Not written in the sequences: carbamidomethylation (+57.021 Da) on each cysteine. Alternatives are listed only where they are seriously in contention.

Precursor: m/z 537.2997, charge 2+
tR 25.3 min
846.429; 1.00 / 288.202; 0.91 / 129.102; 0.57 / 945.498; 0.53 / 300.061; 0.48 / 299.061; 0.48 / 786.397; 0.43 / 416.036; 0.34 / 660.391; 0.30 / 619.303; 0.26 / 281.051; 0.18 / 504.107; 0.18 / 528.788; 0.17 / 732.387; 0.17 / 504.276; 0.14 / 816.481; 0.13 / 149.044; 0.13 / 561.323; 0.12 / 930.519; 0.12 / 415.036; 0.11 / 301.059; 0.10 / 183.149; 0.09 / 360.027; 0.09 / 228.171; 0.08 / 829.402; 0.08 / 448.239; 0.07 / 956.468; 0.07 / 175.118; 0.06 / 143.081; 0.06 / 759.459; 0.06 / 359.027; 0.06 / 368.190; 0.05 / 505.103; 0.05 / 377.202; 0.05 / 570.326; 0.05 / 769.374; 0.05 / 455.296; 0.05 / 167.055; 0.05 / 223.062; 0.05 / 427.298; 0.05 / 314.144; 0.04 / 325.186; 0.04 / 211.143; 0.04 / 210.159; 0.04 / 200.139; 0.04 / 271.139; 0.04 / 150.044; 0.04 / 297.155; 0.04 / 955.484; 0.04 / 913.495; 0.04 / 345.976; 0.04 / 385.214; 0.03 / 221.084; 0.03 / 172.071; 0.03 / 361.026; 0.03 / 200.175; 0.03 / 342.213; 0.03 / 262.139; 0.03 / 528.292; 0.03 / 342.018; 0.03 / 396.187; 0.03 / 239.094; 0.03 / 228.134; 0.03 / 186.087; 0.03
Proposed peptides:
1. KVNIDTDLR, very high, 99%
Modified residues: none
Formula: C45H80N14O16
Theoretical neutral mass: 1072.5877 Da
Precursor mass error: -2.6 ppm
Share of listed intensity explained: 49%
Backbone bonds with an ion: 7 of 8
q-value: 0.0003
Precursor neutral mass: 1072.585 Da
Stretches of unproven order: T6-D7
Ion assignments:
846.429: y7
288.202: y2
945.498: y8
786.397: b7
619.303: y5
528.788: parent-NH3 2+
732.387: y6
504.276: y4
228.171: b2
829.402: y7-NH3
175.118: y1
570.326: b5
769.374: b7-NH3
455.296: b4
427.298: a4
325.186: b3-NH3
211.143: b2-NH3
210.159: b2-H2O
200.139: int(NI-CO)
200.175: a2
342.213: b3
528.292: parent-H2O 2+
228.134: int(NI)

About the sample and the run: The protein sample was treated with trypsin for digestion. Setup: LTQ Orbitrap Elite, HCD.